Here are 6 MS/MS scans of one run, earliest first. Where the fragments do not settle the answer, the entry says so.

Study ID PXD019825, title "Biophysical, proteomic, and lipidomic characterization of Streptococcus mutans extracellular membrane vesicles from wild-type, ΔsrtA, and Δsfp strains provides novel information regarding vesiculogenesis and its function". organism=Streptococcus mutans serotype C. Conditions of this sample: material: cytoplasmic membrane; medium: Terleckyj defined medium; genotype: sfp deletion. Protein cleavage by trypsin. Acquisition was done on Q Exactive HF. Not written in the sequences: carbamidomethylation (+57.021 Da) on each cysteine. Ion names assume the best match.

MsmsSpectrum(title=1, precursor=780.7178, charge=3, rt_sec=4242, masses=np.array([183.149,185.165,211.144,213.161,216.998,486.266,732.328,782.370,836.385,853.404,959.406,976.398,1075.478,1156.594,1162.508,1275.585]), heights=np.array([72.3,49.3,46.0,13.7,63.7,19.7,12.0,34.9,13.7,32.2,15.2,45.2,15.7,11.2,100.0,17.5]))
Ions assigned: {"486.266": "y4", "732.328": "y6 +MD", "976.398": "y8 +DE", "1075.478": "y9 +V", "1162.508": "y10 +S", "1275.585": "y11 +I", "213.161": "b2 +IV", "185.165": "a2", "183.149": "int. PI-CO", "211.144": "int. PI"}
Peptide candidates:
1. IVPIVNENDAISVDEMDHTTK 90%

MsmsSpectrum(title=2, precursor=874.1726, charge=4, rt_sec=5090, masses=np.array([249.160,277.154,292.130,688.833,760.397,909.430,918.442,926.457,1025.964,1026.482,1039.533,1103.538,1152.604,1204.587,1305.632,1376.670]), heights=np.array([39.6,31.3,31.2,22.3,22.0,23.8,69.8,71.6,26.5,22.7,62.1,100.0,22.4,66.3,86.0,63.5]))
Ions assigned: {"760.397": "y6", "1103.538": "y10", "1204.587": "y11 +T", "1305.632": "y12 +T", "1376.670": "y13 +A", "688.833": "y13 2+", "1025.964": "y20 2+", "926.457": "b10", "1039.533": "b11 +I", "1152.604": "b12 +I", "909.430": "b10-NH3", "249.160": "int. IY-CO", "277.154": "int. IY"}
Peptide candidates:
1. TASDPIANGVIIYQSQSGDAEATTGQSAHFELSK 90%

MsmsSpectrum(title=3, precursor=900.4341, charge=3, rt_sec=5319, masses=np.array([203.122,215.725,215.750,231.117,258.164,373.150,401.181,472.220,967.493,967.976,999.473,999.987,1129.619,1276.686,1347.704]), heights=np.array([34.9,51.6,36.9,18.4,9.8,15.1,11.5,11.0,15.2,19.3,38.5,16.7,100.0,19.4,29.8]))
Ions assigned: {"1129.619": "y10", "1276.686": "y11 +F", "1347.704": "y12 +A", "999.473": "y17 2+", "231.117": "b2 +VM", "203.122": "a2", "373.150": "int. ADW", "401.181": "int. DWV", "472.220": "int. ADWV"}
Peptide candidates:
1. VMADWVPDQM[Oxidation]YAFPEKEVVTATR 60%
2. something unlisted 40%

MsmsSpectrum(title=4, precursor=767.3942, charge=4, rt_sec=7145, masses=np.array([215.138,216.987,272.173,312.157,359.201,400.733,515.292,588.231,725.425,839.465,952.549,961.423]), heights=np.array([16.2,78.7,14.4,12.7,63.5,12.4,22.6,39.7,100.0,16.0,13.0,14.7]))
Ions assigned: {"359.201": "y3 +PSR", "515.292": "y5 +GV", "725.425": "y7 +PL", "839.465": "y8 +N", "952.549": "y9 +L", "588.231": "int. PVEDM[Oxidation]"}
Peptide candidates:
1. IVPVEDM[Oxidation]PYLPDGTPVDIM[Oxidation]LNPLGVPSR 60%
2. something unlisted 40%

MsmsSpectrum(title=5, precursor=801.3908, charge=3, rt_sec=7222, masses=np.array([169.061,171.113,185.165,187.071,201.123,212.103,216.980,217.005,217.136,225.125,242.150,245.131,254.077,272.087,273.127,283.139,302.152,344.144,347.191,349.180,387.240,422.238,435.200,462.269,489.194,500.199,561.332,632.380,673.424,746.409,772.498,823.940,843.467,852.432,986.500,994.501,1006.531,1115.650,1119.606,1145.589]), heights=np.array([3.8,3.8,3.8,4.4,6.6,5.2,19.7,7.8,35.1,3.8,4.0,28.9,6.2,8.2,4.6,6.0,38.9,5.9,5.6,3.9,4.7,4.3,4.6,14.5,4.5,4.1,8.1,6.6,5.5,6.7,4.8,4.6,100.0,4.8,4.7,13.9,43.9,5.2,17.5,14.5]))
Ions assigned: {"349.180": "y3 +SSR", "462.269": "y4 +L", "561.332": "y5 +V", "632.380": "y6 +A", "746.409": "y7 +N", "843.467": "y8 +P", "422.238": "y8 2+", "1006.531": "y9 +Y", "1119.606": "y10 +L", "272.087": "b3-H2O", "500.199": "b5-H2O", "171.113": "int. AV", "201.123": "int. LS", "212.103": "int. PN", "217.136": "int. LM-CO", "245.131": "int. LM", "283.139": "int. PNA"}
Peptide candidates:
1. DSSVELMTTDGFLYPNAVLSSR 90%

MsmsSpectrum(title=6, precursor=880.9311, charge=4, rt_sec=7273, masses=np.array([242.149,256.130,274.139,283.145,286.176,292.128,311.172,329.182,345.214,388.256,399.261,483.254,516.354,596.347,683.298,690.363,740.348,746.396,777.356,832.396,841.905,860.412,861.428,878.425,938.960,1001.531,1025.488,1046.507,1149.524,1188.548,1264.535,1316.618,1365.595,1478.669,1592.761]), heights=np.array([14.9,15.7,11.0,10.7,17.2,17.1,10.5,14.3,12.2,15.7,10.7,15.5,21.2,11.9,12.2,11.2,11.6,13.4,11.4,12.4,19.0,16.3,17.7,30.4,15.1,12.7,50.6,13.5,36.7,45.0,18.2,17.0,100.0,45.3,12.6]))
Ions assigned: {"388.256": "y3 +LQK", "516.354": "y4 +K", "746.396": "y6 +DD", "861.428": "y7 +D", "1149.524": "y9 +CQ", "1264.535": "y10 +D", "1365.595": "y11 +T", "683.298": "y11 2+", "1478.669": "y12 +I", "938.960": "y16 2+", "1046.507": "y18 2+ +SQ", "878.425": "b8", "1025.488": "b9 +F", "1188.548": "b10 +Y", "1316.618": "b11 +Q", "860.412": "b8-H2O", "242.149": "int. QL", "286.176": "int. LTA", "292.128": "int. YQ", "311.172": "int. QLS-H2O", "329.182": "int. QLS", "399.261": "int. LTAL"}
Peptide candidates:
1. IGKEDFTSFYQLSQLTALITDCQDDDKLQK 90%